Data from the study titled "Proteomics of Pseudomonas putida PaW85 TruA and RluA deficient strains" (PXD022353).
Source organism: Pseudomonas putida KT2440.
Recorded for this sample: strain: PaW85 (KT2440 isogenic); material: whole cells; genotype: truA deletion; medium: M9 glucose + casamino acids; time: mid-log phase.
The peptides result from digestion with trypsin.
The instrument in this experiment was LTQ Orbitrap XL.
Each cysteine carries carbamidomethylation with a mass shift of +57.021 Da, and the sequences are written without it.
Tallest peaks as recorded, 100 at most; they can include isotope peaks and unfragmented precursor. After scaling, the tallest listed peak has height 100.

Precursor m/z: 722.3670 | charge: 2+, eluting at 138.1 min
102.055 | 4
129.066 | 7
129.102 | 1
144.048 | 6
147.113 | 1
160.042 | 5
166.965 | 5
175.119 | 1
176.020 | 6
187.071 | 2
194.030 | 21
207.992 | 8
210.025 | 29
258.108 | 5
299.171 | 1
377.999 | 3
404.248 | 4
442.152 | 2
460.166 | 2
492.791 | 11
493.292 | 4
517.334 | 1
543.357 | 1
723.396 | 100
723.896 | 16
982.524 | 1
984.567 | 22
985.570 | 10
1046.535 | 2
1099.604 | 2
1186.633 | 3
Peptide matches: {"AGESDPQEIIASVK": "99%"}
Modified residues: none
Molecular formula: C61H102N16O24
Intensity explained: 27%
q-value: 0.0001
From protein: Protease involved in Microcin B17 maturation and in sensitivity to the DNA gyrase inhibitor LetD (tldD, Q88PB0)
Protein's organism: Pseudomonas putida
Residues the ladder does not order: A1-G2, P6-I9, A11-V13
Matched peaks:
- y_1, 147.113
- y_4, 404.248
- y_5, 517.334
- y_9, 984.567
- y_9²⁺, 492.791
- y_10, 1099.604
- y_11, 1186.633
- b_2, 129.066
- b_3, 258.108
- b_5, 460.166
- y_1-H2O, 129.102
- b_5-H2O, 442.152
- immonium E, 102.055
- y_9²⁺ 13C, 493.292
- y_9 13C, 985.570